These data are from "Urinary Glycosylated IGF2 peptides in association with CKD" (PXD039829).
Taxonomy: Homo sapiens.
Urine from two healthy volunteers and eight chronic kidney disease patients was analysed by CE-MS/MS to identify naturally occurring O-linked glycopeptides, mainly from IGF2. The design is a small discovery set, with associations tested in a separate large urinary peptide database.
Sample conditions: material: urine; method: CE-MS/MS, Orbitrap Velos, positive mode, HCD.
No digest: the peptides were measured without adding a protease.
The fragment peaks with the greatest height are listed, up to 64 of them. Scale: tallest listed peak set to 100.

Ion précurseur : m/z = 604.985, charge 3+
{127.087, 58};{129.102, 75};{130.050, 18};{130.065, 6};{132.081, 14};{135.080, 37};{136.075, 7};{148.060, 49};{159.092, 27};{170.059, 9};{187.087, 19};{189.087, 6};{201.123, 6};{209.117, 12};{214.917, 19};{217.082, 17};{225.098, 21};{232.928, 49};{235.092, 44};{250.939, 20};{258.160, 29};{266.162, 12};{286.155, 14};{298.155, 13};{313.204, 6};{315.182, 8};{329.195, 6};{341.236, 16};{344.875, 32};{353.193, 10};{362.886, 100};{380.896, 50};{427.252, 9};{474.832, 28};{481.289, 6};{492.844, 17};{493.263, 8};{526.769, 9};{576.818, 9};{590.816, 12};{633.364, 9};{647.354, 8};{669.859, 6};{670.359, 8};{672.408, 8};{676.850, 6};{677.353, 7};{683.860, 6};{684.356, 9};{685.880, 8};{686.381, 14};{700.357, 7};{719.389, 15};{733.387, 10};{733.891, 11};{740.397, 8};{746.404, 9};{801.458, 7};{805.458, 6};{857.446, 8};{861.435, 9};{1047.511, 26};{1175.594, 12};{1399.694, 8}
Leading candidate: VWKSHKWDRELISE
Certainty: secure
Modifications: none | Matched intensity: 29% | Taxon: Homo sapiens | Measured neutral mass: 1811.933 Da | Residues the ladder does not order: S4-H5, R9-E10
Fragment assignments: 148.060 is y1, 235.092 is y2, 258.160 is a2, 159.092 is imm. W, 1047.511 is y8, 130.050 is y1-H2O, 217.082 is y2-H2O, 286.155 is b2, 1175.594 is y9, 733.891 is b11++ isotope, 733.387 is b11++, 353.193 is int KSH, 746.404 is y6, 861.435 is y7, 857.446 is y13++, 1399.694 is y11, 677.353 is b10++ isotope, 700.357 is y11++, 676.850 is b10++, 481.289 is int KSHK